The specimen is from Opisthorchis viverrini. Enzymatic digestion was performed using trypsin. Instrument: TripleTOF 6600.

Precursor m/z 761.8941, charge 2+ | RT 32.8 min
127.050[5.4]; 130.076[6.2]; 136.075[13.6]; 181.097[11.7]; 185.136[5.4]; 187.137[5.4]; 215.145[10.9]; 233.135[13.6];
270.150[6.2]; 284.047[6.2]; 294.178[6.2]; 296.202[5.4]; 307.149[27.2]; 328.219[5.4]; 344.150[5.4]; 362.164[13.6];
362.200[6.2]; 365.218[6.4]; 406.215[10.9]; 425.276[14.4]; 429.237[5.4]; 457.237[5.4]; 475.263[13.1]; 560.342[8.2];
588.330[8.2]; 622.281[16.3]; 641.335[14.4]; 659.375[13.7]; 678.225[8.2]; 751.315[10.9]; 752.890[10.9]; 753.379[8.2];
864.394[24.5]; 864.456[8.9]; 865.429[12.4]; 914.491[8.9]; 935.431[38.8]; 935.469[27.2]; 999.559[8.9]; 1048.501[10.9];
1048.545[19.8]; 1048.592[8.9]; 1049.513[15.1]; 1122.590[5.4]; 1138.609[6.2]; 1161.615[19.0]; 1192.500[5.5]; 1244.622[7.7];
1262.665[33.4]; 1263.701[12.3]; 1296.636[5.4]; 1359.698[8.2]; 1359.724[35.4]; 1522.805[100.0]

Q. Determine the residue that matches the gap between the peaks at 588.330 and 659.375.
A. Here the gap is 71.045, a match for alanine (A) with its residue mass of 71.037.

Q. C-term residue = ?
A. K, that is, lysine.

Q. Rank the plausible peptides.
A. YPTLLALESEVC(cam)K, probability 0.99

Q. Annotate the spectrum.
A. 307.149 [y2], 406.215 [y3], 622.281 [y5], 751.315 [y6], 864.394 [y7], 935.469 [y8], 1048.545 [y9], 1161.615 [y10], 1262.665 [y11], 1359.724 [y12], 362.164 [b3], 475.263 [b4], 588.330 [b5], 659.375 [b6], 1244.622 [y11-18], 344.150 [b3-18], 457.237 [b4-18], 233.135 [a2], 560.342 [a5], 752.890 [precursor-18^2], 753.379 [precursor-17^2], 328.219 [int(TLL)], 425.276 [int(PTLL)], 136.075 [imm. Y]

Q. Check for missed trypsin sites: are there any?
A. No.

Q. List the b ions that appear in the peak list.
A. b3, b4, b5 and b6.